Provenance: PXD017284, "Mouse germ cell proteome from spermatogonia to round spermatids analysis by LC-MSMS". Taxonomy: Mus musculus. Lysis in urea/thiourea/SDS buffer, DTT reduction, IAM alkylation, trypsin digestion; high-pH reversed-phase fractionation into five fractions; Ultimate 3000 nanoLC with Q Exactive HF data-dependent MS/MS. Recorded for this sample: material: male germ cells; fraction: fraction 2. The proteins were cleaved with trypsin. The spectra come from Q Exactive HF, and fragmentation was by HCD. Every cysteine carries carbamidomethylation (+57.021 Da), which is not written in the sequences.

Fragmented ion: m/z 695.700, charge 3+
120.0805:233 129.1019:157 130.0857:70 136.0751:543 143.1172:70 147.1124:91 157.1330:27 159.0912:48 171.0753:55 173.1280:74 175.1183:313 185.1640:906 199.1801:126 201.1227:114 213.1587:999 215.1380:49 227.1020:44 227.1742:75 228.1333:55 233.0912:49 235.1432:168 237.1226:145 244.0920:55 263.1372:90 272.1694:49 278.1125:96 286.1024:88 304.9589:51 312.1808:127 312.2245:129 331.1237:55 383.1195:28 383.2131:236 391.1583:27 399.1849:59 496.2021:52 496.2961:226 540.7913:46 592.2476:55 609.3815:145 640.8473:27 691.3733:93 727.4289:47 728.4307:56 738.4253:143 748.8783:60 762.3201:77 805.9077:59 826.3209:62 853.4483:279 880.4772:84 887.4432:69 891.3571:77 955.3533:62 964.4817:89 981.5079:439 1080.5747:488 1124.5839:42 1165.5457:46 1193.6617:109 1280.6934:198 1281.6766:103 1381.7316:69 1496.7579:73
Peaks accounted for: 136.0751 -> imm Y | 173.1280 -> int. SI-CO | 175.1183 -> y1 | 185.1640 -> a2 | 199.1801 -> int. IL-CO | 201.1227 -> int. SI | 213.1587 -> b2 | 227.1742 -> int. IL | 228.1333 -> int. VQ | 235.1432 -> int. VY-CO | 244.0920 -> int. QD | 263.1372 -> int. VY | 278.1125 -> int. YN | 312.1808 -> y2 | 312.2245 -> b3 | 331.1237 -> int. NN[Deamidated]T | 383.2131 -> y3 | 496.2961 -> y4 | 540.7913 -> y9 2+ | 609.3815 -> y5 | 640.8473 -> y11 2+ | 691.3733 -> y12 2+ | 738.4253 -> y6 | 748.8783 -> y13 2+ | 805.9077 -> y14 2+ | 853.4483 -> y7 | 887.4432 -> y15 2+ | 964.4817 -> y8-NH3 | 981.5079 -> y8 | 1080.5747 -> y9 | 1193.6617 -> y10 | 1280.6934 -> y11 | 1381.7316 -> y12 | 1496.7579 -> y13
Possible sequences:
1. VLVYNN[Deamidated]TSIVQDEILAHR (strong, 90%)
2. VLVYN[Deamidated]NTSIVQDEILAHR (very weak, 10%)
These differ only in where the modification sits.
Mods: deamidation on N6; Calculated monoisotopic mass: 2084.0902 Da; Explained intensity: 76%; Bonds covered: 16 of 17; From protein: DNA-directed RNA polymerases I and III subunit RPAC1 (Polr1c, P52432); Location: 92-109; Species: Mus musculus; Neutral mass: 2084.078 Da; Residues the ladder does not order: V1-L2